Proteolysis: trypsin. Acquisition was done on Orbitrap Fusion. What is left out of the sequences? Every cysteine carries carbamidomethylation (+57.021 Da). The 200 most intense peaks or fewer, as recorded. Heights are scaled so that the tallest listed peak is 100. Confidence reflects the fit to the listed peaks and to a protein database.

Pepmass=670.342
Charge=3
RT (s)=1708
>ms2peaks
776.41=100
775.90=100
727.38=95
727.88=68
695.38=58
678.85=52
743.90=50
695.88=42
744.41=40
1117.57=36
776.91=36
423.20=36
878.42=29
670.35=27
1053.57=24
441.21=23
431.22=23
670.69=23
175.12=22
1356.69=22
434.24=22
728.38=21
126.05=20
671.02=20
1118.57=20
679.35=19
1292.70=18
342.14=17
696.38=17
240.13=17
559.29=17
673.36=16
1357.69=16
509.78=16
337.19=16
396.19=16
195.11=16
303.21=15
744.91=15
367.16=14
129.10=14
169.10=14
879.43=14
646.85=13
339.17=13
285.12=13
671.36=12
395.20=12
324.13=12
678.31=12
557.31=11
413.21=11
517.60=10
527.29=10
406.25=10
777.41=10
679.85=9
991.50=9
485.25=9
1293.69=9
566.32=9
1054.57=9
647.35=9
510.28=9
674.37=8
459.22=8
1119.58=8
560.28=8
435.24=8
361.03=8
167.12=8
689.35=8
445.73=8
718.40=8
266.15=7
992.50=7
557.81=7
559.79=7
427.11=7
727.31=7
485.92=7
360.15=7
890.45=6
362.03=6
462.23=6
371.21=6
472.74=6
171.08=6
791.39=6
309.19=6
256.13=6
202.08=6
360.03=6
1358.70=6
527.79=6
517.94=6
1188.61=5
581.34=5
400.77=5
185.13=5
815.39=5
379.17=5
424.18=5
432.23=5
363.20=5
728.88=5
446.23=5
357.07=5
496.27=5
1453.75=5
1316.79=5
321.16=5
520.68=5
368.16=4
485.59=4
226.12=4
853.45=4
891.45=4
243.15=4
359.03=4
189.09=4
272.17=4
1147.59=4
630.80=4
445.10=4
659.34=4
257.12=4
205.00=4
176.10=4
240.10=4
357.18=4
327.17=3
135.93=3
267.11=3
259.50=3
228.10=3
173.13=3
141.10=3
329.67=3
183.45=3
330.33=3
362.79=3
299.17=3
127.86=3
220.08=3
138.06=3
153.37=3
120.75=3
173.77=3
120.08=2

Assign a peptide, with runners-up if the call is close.
GGSTGVPPPAAPAM[+15.9949]IEQEKR
Reliability: 0.99

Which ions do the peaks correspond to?
y1 = 175.12; b3 = 202.08; int PAA = 240.13; int PPA = 266.15; b4-H2O = 285.12; y2 = 303.21; int PPAA = 337.19; b5-H2O = 342.14; b5 = 360.15; int PPPA = 363.20; a6 = 431.22; a6 isotope = 432.23; int PPPAA = 434.24; int PPPAA isotope = 435.24; b6-H2O = 441.21; b6 = 459.22; y9-CH4SO^2+ = 527.29; y9-CH4SO^2+ isotope = 527.79; y9^2+ = 559.29; y9^2+ isotope = 559.79; y12-CH4SO^2+ = 646.85; y12-CH4SO^2+ isotope = 647.35; y12^2+ = 678.85; y12^2+ isotope = 679.35; y12^2+ 2nd isotope = 679.85; y5 = 689.35; y13-CH4SO^2+ = 695.38; y13-CH4SO^2+ isotope = 695.88; y13-CH4SO^2+ 2nd isotope = 696.38; y13^2+ = 727.38; y13^2+ isotope = 727.88; y13^2+ 2nd isotope = 728.38; y13^2+ 3rd isotope = 728.88; y14-CH4SO^2+ = 743.90; y14-CH4SO^2+ isotope = 744.41; y14-CH4SO^2+ 2nd isotope = 744.91; y14^2+ = 775.90; y14^2+ isotope = 776.41; y14^2+ 2nd isotope = 776.91; y14^2+ 3rd isotope = 777.41; y9-CH4SO = 1053.57; y9-CH4SO isotope = 1054.57; y9 = 1117.57; y9 isotope = 1118.57; y9 2nd isotope = 1119.58; y10 = 1188.61; y12-CH4SO = 1292.70; y12-CH4SO isotope = 1293.69; y12 = 1356.69; y12 isotope = 1357.69; y12 2nd isotope = 1358.70; y13 = 1453.75